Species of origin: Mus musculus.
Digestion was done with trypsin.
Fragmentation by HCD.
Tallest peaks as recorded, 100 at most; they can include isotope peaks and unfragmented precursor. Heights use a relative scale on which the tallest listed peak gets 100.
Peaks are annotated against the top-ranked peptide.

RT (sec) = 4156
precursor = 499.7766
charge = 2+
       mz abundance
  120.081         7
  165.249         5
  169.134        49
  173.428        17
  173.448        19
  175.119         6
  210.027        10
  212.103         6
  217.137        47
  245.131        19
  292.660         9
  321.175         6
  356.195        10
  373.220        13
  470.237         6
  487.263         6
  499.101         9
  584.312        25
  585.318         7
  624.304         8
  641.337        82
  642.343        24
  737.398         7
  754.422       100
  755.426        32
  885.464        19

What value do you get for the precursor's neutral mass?
Applying (m/z − 1.00728) × 2 yields 997.539 Da.

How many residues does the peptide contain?
Residue count: 9.

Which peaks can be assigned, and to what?
  175.119 y1
  212.103 internal PN
  217.137 a2
  245.131 b2
  292.660 y5^2
  321.175 y6^2
  356.195 y3-NH3
  373.220 y3
  470.237 y4-NH3
  487.263 y4
  584.312 y5
  585.318 y5 isotope
  624.304 y6-NH3
  641.337 y6
  642.343 y6 isotope
  737.398 y7-NH3
  754.422 y7
  755.426 y7 isotope
  885.464 y8

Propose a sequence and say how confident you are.
LMLGPNPTR
Chance of being right: 0.99
Other candidates: -

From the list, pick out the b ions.
b2.

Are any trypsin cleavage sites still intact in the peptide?
No missed cleavages.